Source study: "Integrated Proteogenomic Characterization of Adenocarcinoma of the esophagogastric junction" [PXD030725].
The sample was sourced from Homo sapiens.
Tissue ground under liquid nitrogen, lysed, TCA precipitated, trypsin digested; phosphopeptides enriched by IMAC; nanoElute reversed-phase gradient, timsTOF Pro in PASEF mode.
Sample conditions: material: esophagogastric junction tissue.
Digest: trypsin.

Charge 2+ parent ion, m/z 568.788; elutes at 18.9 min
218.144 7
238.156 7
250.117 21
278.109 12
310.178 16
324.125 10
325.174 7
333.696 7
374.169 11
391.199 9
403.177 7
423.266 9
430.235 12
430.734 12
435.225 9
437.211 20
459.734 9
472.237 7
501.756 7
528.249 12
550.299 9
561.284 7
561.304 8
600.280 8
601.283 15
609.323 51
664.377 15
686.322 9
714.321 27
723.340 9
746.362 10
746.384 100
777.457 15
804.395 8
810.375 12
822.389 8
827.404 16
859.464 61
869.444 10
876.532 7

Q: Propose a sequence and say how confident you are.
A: NYIHGELYK
Confidence in the match: confident

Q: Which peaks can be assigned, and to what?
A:
  250.117 a2
  278.109 b2
  310.178 y2
  374.169 b3-NH3
  391.199 b3
  423.266 y3
  430.235 y7++
  430.734 y7++ isotope
  437.211 int. IHGE
  528.249 b4
  609.323 y5
  686.322 a6
  714.321 b6
  746.384 y6
  810.375 b7-NH3
  827.404 b7
  859.464 y7

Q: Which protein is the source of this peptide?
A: Cell surface A33 antigen (GPA33, Q99795), residues 78 to 86.

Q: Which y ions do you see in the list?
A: y2, y3, y5, y6 and y7.

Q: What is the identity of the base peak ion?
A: Ion: y6. m/z: 746.384. Corresponds to the last 6 residues (HGELYK), charge 1+.